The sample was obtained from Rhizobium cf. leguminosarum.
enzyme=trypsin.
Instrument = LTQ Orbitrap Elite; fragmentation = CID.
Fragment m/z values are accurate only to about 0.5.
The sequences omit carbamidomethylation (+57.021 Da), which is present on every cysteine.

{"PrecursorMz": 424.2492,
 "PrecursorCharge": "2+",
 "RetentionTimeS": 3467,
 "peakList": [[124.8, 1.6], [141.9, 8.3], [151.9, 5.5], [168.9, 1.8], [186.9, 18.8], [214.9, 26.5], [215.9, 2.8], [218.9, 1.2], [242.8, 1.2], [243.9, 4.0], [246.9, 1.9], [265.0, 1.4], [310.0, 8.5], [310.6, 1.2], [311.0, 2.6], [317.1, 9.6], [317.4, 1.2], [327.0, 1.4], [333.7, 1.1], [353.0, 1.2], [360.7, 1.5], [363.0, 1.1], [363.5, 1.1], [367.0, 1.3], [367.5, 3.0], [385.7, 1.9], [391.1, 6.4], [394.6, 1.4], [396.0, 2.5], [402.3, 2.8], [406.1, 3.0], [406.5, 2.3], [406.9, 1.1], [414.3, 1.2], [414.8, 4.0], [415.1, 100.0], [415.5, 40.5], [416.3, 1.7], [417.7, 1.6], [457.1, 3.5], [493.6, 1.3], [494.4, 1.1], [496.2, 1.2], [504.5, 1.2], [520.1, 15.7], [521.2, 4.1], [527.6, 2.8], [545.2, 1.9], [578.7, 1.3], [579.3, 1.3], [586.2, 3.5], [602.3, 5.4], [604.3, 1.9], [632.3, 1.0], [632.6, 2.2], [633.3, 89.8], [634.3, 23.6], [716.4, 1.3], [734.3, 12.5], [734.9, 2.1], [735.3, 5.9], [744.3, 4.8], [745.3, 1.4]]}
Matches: {"LTIEFPK": 0.95}
PTMs: none; Molecular formula: C41H66N8O11; Calculated monoisotopic mass: 846.4851 Da; Error: -1.5 ppm; Cleavages seen: 5 of 6; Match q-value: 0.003; Observed mass: 846.484 Da; Order not fixed by the main ion series: P6-K7
What each peak is:
186.9: a2
214.9: b2
243.9: y2
310.0: b3-H2O
317.1: y5++
391.1: y3
415.1: precursor-H2O++
457.1: b4
520.1: y4
521.2: y4 iso1
586.2: b5-H2O
633.3: y5
634.3: y5 iso1
734.3: y6